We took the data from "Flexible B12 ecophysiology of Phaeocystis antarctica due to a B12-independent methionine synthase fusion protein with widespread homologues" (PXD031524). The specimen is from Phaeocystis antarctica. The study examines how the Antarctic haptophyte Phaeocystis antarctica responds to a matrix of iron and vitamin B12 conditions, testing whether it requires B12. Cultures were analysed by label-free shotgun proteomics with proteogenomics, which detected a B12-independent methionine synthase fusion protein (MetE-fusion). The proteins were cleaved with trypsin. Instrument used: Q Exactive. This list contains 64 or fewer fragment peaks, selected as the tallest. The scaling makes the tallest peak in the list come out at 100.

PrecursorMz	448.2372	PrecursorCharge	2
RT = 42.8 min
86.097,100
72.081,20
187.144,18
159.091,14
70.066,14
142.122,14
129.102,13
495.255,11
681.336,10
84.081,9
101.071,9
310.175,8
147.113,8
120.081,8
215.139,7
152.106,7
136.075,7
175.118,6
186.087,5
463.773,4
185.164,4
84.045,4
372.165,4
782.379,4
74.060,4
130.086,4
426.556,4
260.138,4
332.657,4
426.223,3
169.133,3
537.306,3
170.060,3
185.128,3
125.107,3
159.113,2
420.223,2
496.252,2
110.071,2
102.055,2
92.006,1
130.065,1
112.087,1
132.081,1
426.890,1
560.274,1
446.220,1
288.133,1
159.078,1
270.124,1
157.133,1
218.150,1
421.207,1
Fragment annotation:
74.060,immonium T
84.045,immonium Q-NH3
84.081,immonium K-NH3
86.097,immonium L/I
101.071,immonium Q
129.102,y1-H2O+
130.086,y1-NH3+
136.075,immonium Y
147.113,y1+
159.091,immonium W
186.087,int(GQ)
187.144,a2+
215.139,b2+
260.138,int(TW-CO)
270.124,int(TW-H2O)
288.133,int(TW)
310.175,y2+
332.657,y5-NH3++
372.165,int(WGQ)
420.223,y3-H2O+
421.207,y3-NH3+
495.255,y4+
681.336,y5+
782.379,y6+
Proposed sequence: LTWGQYK 99%
Modified residues: none
Molecular formula: C43H62N10O11
Error: -0.1 ppm
Explained intensity: 68%
Cleavages seen: 5 of 6
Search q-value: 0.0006
Protein match: VCBS repeat-containing protein (PANT1444_LOCUS16041, A0A7S0F2Q9)
Protein positions: 94-100
Precursor neutral mass: 894.460 Da
Stretches of unproven order: G4-Q5